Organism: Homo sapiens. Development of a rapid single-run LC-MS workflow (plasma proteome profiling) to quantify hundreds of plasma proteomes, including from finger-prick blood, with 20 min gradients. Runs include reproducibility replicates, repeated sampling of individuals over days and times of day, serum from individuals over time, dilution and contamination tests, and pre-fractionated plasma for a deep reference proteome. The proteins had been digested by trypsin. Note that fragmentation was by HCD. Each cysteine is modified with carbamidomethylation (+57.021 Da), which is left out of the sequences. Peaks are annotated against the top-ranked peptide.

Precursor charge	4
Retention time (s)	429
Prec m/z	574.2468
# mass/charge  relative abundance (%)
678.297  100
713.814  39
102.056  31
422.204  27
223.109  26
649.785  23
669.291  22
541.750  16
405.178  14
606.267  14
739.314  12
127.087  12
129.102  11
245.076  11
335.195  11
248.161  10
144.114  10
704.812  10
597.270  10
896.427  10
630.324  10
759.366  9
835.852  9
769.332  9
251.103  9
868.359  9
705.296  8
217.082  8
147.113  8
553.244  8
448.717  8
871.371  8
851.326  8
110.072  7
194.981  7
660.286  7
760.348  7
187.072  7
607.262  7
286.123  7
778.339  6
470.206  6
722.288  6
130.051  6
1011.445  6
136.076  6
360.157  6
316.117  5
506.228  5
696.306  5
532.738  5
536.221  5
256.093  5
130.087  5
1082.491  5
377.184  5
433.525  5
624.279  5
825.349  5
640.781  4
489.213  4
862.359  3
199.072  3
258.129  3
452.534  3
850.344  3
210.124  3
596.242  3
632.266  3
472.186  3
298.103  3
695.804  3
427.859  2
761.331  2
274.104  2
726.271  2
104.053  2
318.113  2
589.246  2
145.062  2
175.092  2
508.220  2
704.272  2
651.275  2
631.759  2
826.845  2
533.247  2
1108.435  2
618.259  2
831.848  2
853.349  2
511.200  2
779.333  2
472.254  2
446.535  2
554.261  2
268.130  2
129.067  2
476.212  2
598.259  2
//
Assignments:
102.056	immonium E
104.053	immonium M
110.072	immonium H
129.067	AG internal
129.102	y1-H2O
130.087	y1-NH3
136.076	immonium Y
145.062	GS internal
147.113	y1
187.072	AD internal
199.072	SE-H2O internal
217.082	SE internal
245.076	DE internal
248.161	y2
256.093	GSE-H2O internal
274.104	GSE internal
298.103	ADE-H2O internal
316.117	ADE internal
318.113	MAD internal
335.195	y3
405.178	b3-NH3
422.204	b3
433.525	y12^3+
448.717	y8^2+
452.534	y13^3+
470.206	b8^2+
472.254	y4
476.212	y14^3+
506.228	y9^2+
532.738	y10-H2O^2+
536.221	b4-NH3
541.750	y10^2+
553.244	b4
597.270	y11-H2O^2+
606.267	y11^2+
607.262	b5-NH3
624.279	b5
630.324	y6
640.781	y12-H2O^2+
649.785	y12^2+
669.291	y13-H2O^2+
678.297	y13^2+
704.812	y14-H2O^2+
705.296	y14-NH3^2+
713.814	y14^2+
722.288	b6-NH3
739.314	b6
759.366	y7
769.332	y15-H2O^2+
778.339	y15^2+
826.845	y16-H2O^2+
835.852	y16^2+
850.344	b7-H2O
851.326	b7-NH3
862.359	y17-H2O^2+
868.359	b7
871.371	y17^2+
896.427	y8
1011.445	y9
1082.491	y10
Assignment: [Carbamyl]-SYKMADEAGSEADHEGTHSTK 0.99
Intensity explained: 78%; Bonds covered: 17 of 20; Protein match: Fibrinogen alpha chain (FGA, P02671); Location: 600-620